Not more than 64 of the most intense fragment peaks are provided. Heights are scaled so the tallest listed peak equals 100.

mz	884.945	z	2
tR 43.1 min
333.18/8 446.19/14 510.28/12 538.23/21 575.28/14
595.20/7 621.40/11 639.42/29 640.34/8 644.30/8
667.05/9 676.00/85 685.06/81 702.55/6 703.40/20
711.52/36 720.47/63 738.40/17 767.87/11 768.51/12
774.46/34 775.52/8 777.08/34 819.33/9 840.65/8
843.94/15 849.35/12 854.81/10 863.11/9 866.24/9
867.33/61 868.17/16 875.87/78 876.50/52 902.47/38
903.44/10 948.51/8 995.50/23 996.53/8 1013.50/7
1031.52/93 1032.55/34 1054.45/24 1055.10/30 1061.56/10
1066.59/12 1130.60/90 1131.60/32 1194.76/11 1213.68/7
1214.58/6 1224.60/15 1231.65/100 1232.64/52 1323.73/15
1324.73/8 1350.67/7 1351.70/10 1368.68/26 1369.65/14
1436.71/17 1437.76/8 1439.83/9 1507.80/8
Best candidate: SEIAHTVEQAQEIASR - 0.99
PTMs: none; Formula: C73H121N23O28; Calculated monoisotopic mass: 1767.8751 Da; Matched intensity: 76%; Bond coverage: 13 of 15; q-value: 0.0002; Order taken from the database: S1-E2, S15-R16
Peak assignments:
333.18/8 [y3] 446.19/14 [y4] 510.28/12 [a5] 538.23/21 [b5] 575.28/14 [y5]
595.20/7 [unknown] 621.40/11 [b6-H2O] 639.42/29 [b6] 640.34/8 [b6+i] 644.30/8 [unknown]
667.05/9 [unknown] 676.00/85 [unknown] 685.06/81 [y12²⁺] 702.55/6 [unknown] 703.40/20 [y6]
711.52/36 [unknown] 720.47/63 [y13²⁺ or b7-H2O] 738.40/17 [b7] 767.87/11 [y14-H2O²⁺] 768.51/12 [unknown]
774.46/34 [y7] 775.52/8 [y7+i] 777.08/34 [y14²⁺] 819.33/9 [unknown] 840.65/8 [unknown]
843.94/15 [unknown] 849.35/12 [b8-H2O] 854.81/10 [unknown] 863.11/9 [unknown] 866.24/9 [unknown]
867.33/61 [b8] 868.17/16 [b8+i] 875.87/78 [parent-H2O²⁺] 876.50/52 [unknown] 902.47/38 [y8]
903.44/10 [y8+i] 948.51/8 [unknown] 995.50/23 [b9] 996.53/8 [b9+i] 1013.50/7 [y9-H2O]
1031.52/93 [y9] 1032.55/34 [y9+i] 1054.45/24 [unknown] 1055.10/30 [unknown] 1061.56/10 [unknown]
1066.59/12 [b10] 1130.60/90 [y10] 1131.60/32 [y10+i] 1194.76/11 [unknown] 1213.68/7 [y11-H2O]
1214.58/6 [unknown] 1224.60/15 [unknown] 1231.65/100 [y11] 1232.64/52 [y11+i] 1323.73/15 [b12]
1324.73/8 [b12+i] 1350.67/7 [y12-H2O] 1351.70/10 [y12-NH3] 1368.68/26 [y12] 1369.65/14 [y12+i]
1436.71/17 [b13] 1437.76/8 [b13+i] 1439.83/9 [y13] 1507.80/8 [b14]

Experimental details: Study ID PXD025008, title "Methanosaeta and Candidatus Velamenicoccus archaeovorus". Sample details: run type: fraction series; organism: Methanosaeta and Candidatus Velamenicoccus archaeovorus (enrichment culture); material: cells; medium: methanogenic medium with limonene as carbon source; extract: 10 000 S pellet (10kS cells); fraction: gel slice 01. Digestion was done with trypsin. The peptide ions were fragmented by CID; the mass spectrometer was LTQ Orbitrap Velos. Fragment tolerance: 0.5 m/z.